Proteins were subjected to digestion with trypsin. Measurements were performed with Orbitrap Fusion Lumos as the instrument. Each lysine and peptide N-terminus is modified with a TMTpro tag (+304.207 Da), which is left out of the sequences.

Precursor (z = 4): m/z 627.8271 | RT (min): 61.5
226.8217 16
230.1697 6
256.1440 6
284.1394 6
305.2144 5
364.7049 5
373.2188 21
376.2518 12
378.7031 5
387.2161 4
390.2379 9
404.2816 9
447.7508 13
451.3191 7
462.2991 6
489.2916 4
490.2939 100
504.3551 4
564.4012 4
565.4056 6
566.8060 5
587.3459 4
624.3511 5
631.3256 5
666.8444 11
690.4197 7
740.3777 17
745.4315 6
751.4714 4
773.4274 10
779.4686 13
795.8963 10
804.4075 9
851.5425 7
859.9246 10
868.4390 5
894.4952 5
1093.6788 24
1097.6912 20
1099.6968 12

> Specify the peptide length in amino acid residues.
It has 16 residues.

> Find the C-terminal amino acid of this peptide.
Arginine (R).

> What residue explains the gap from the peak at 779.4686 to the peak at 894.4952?
A difference of 115.0266 is observed; it matches asparagine (N) with deamidation, residue mass 115.0269.

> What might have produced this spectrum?
ANPWQQFAETHN[+0.9840]KGDR - 99%

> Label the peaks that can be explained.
[(490.2939, "b2"), (740.3777, "y10++"), (447.7508, "y5++"), (779.4686, "y4"), (376.2518, "b1"), (666.8444, "y9++"), (773.4274, "b4"), (795.8963, "y11-NH3++"), (859.9246, "y12-NH3++"), (804.4075, "y11++"), (390.2379, "y4++"), (284.1394, "int. PW"), (745.4315, "a4"), (256.1440, "int. PW-CO"), (462.2991, "a2"), (566.8060, "y7++"), (868.4390, "y12++"), (894.4952, "y5"), (305.2144, "tag ion"), (631.3256, "y8++"), (587.3459, "b3")]

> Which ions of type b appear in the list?
b1, b2, b3 and b4.